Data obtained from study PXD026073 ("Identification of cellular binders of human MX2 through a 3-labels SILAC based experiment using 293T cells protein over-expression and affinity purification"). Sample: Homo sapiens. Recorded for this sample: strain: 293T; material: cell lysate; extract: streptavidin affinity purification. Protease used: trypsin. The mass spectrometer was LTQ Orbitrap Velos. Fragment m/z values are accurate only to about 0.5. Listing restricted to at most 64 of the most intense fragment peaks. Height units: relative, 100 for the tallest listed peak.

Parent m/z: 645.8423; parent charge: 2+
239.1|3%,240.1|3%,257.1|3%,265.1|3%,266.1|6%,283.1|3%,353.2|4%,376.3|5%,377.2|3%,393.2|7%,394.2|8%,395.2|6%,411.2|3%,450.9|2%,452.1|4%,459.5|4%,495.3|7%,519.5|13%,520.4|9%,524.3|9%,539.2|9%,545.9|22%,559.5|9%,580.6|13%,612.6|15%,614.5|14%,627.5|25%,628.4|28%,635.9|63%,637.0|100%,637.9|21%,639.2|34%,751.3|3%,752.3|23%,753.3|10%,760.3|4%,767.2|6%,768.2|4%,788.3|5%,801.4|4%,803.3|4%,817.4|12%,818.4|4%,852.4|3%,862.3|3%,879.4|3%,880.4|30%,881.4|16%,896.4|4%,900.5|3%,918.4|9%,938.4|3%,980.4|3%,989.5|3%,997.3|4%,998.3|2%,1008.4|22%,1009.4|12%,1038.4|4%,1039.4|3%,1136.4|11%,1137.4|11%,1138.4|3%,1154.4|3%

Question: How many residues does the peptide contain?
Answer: Residue count: 10.

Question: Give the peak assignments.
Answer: 283.1 [y2] | 411.2 [y3] | 539.2 [y4] | 896.4 [y7] | 395.2 [b3] | 524.3 [b4] | 639.2 [b5] | 752.3 [b6] | 880.4 [b7] | 1008.4 [b8] | 1136.4 [b9] | 265.1 [y2-H2O] | 393.2 [y3-H2O] | 394.2 [y3-NH3] | 879.4 [y7-NH3] | 862.3 [b7-H2O] | 852.4 [a7] | 980.4 [a8] | 637.0 [precursor-H2O++] | 753.3 [b6 iso1] | 881.4 [b7 iso1] | 1009.4 [b8 iso1]

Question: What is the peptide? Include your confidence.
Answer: R[Label:13C(6)15N(4)]VEEDIQQQK[Label:13C(6)15N(2)] (99%)

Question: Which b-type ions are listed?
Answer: b3, b4, b5, b6, b7, b8 and b9.

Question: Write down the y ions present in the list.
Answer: y2, y3, y4 and y7.